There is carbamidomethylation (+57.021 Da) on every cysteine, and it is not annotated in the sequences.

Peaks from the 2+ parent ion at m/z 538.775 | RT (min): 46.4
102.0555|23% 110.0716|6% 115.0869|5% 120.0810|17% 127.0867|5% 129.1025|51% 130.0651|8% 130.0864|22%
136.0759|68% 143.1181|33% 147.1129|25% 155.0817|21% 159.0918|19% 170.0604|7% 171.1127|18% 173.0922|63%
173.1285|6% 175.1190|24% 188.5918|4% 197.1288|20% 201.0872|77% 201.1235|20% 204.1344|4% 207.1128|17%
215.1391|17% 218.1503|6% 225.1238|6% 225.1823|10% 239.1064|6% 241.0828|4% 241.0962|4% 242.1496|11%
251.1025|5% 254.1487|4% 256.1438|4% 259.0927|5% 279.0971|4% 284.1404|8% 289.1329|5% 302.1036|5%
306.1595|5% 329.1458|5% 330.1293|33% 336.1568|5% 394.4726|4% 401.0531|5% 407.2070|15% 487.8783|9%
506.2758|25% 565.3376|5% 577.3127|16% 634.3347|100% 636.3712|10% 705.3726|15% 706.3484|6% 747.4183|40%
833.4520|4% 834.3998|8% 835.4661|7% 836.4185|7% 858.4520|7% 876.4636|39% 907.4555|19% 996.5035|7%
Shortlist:
1. AEELGAVTMR, secure, 99%
Molecular formula: C44H77N13O16S
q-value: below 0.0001
Measured neutral mass: 1075.535 Da
Residues whose order the peaks leave open: A1-E2
Marked peaks: 102.0555 imm(E) | 143.1181 int(LG-CO) | 171.1127 int(LG) | 173.0922 a(2)+ | 173.1285 int(VT-CO) | 175.1190 y(1)+ | 201.0872 b(2)+ | 201.1235 int(VT) | 241.0828 int(EE-H2O) | 242.1496 int(LGA) | 259.0927 int(EE) | 289.1329 y(2)-NH3+ | 306.1595 y(2)+ | 330.1293 b(3)+ | 407.2070 y(3)+ | 506.2758 y(4)+ | 577.3127 y(5)+ | 634.3347 y(6)+ | 747.4183 y(7)+ | 858.4520 y(8)-H2O+ | 876.4636 y(8)+

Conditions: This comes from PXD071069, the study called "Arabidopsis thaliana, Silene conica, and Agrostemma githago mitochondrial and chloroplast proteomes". Experimental condition: organism: Arabidopsis thaliana; strain: Col-0; material: purified chloroplasts from rosette leaves; time: about 9 weeks after sowing; medium: potting mix, short day (10 h light); extract: PreOmics iST lysis, S-trap tryptic digest. The digesting enzyme was trypsin. Run on Q Exactive HF, fragmented with HCD.